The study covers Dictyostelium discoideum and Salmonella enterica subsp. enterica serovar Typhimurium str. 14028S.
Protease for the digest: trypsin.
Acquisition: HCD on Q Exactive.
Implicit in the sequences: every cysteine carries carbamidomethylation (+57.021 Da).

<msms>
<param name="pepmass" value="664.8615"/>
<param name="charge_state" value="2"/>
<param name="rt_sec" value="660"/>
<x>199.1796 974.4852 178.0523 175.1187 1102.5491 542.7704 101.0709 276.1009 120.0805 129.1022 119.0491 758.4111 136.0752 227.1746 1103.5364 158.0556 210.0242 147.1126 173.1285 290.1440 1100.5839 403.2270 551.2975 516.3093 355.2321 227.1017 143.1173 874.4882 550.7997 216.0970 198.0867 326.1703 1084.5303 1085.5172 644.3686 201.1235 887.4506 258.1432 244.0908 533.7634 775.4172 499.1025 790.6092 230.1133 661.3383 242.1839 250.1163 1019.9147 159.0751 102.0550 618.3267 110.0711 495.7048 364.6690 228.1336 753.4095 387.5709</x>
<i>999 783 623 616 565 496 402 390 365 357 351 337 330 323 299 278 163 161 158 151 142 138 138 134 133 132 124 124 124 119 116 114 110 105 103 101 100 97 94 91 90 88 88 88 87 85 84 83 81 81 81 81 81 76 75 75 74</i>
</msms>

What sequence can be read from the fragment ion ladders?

The precursor appears at m/z 664.8615 with charge 2+; its neutral mass is 1327.708 Da.

Reading the y ions from the C-terminus, with water plus a proton (19.018) as the start:
y1 175.1187: +156.1009 = R
y2 290.1440: +115.0253 = D
y3 403.2270: +113.0830 = L/I
y4 516.3093: +113.0823 = L/I
y5 644.3686: +128.0593 = Q
y6 758.4111: +114.0425 = N
y7 887.4506: +129.0395 = E
y8 974.4852: +87.0346 = S
y9 1102.5491: +128.0639 = Q
From the last y ion to the whole peptide (MH+): 226.17 = perhaps L/I + L/I

The b ladder begins at 1.007 (a proton) and is read from the N-terminus:
b2 227.1746: +226.1673 = perhaps L/I + L/I
b3 355.2321: +128.0575 = Q

Partial sequence: <226.1673>QSENQLLDR. L = Leu or Ile.

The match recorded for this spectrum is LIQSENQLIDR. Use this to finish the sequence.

226.1673 = LI (calculated 226.168)
Calculated mass 1327.710 Da; observed 1327.708 Da.

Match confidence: almost certain, 99%
Interpreted peaks:
101.0709 → immonium Q
102.0550 → immonium E
175.1187 → y1
198.0867 → QS-H2O internal
199.1796 → a2
216.0970 → QS internal
227.1746 → b2
244.0908 → EN internal
290.1440 → y2
355.2321 → b3
403.2270 → y3
516.3093 → y4
542.7704 → y9-H2O++
644.3686 → y5
758.4111 → y6
887.4506 → y7
974.4852 → y8
1084.5303 → y9-H2O
1085.5172 → y9-NH3
1102.5491 → y9